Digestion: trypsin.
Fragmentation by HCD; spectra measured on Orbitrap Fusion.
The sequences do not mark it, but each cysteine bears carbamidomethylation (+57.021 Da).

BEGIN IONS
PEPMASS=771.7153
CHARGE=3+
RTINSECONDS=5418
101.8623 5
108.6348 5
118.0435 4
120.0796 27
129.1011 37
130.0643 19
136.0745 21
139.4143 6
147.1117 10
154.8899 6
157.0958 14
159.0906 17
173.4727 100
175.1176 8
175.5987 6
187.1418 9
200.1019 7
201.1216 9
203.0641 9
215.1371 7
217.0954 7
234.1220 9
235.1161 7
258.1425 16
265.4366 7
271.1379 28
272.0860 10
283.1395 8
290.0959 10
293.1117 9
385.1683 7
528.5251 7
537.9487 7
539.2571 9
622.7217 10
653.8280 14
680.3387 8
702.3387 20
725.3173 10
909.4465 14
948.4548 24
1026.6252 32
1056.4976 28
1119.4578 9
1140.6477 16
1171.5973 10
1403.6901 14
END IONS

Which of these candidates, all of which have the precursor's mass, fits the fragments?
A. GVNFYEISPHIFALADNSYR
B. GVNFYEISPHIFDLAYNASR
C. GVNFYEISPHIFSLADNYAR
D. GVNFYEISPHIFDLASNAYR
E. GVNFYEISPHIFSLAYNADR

A

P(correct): 0.99
Peak assignments: y1 (175.1176) | y4 (539.2571) | y6 (725.3173) | y8 (909.4465) | y9 (1056.4976) | y11++ (653.8280) | y12 (1403.6901) | y12++ (702.3387) | y16++ (948.4548) | b2 (157.0958) | b3 (271.1379) | a2 (129.1011) | immonium F (120.0796) | immonium Y (136.0745)